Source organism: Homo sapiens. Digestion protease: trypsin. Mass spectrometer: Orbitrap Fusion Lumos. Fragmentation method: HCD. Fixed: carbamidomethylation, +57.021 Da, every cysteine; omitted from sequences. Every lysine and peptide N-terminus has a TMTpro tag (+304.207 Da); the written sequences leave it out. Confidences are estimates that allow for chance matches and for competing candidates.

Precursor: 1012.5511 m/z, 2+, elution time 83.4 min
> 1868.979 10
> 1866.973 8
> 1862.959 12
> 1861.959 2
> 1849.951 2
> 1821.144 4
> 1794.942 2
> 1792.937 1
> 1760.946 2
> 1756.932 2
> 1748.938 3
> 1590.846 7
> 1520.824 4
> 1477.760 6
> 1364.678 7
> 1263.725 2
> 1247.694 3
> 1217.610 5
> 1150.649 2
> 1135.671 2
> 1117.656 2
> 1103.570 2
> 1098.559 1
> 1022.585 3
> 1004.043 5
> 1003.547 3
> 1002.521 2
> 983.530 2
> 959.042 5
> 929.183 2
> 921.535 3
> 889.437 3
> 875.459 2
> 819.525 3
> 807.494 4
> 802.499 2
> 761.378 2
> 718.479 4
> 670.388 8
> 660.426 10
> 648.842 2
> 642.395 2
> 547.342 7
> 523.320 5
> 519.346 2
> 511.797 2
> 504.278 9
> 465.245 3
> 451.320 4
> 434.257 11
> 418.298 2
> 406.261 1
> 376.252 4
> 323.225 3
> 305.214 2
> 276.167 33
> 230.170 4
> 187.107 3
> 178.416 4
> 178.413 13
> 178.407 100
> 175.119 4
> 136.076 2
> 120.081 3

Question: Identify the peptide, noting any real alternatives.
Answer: ELLFNTIQAADIDTR
Probability correct: 0.99
Alternative assignments: none

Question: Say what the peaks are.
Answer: 175.119 = y1, 276.167 = y2, 504.278 = y4, 761.378 = y7, 889.437 = y8, 1002.521 = y9, 1103.570 = y10, 1217.610 = y11, 1364.678 = y12, 1477.760 = y13, 1590.846 = y14, 434.257 = b1, 547.342 = b2, 660.426 = b3, 807.494 = b4, 921.535 = b5, 1022.585 = b6, 1135.671 = b7, 1263.725 = b8, 1520.824 = b11, 1748.938 = b13, 1117.656 = b7-H2O, 406.261 = a1, 519.346 = a2, 1003.547 = p-H2O(2+), 1004.043 = p-NH3(2+), 120.081 = imm F, 305.214 = tag ion

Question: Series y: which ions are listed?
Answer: y1, y2, y4, y7, y8, y9, y10, y11, y12, y13 and y14.

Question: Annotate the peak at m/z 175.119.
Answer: Ion y1 is the peak at m/z 175.119: the last residue (R), charge 1+.